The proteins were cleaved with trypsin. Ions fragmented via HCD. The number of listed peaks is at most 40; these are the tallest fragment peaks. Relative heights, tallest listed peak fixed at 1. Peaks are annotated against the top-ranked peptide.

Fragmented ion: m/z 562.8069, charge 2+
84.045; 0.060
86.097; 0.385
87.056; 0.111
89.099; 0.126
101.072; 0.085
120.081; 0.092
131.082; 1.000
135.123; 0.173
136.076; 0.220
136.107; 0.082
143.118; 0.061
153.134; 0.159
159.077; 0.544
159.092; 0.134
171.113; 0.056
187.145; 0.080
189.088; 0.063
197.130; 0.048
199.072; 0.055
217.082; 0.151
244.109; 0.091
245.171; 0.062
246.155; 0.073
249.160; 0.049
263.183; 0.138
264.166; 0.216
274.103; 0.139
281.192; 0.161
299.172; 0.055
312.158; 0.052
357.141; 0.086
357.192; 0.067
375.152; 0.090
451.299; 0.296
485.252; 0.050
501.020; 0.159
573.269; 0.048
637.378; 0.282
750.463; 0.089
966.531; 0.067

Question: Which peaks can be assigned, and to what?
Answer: 84.045 -> immonium Q-NH3, 86.097 -> immonium L/I, 101.072 -> immonium Q, 131.082 -> a2, 135.123 -> y1-H2O, 136.107 -> y1-NH3, 143.118 -> internal GI-CO, 153.134 -> y1, 159.077 -> b2, 159.092 -> immonium W, 171.113 -> internal GI, 189.088 -> internal DT-CO, 199.072 -> internal DT-H2O, 217.082 -> internal DT, 244.109 -> internal WG, 263.183 -> y2-H2O, 264.166 -> y2-NH3, 274.103 -> b3, 281.192 -> y2, 299.172 -> internal GIQ, 357.141 -> b4-H2O, 357.192 -> internal LWG, 375.152 -> b4, 451.299 -> y4, 485.252 -> internal WGIQ, 637.378 -> y5, 750.463 -> y6, 966.531 -> y8

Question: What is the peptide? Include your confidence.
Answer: SADTLWGIQK[+6.0201]
Confidence: high, 99%

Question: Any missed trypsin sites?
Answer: No site was missed.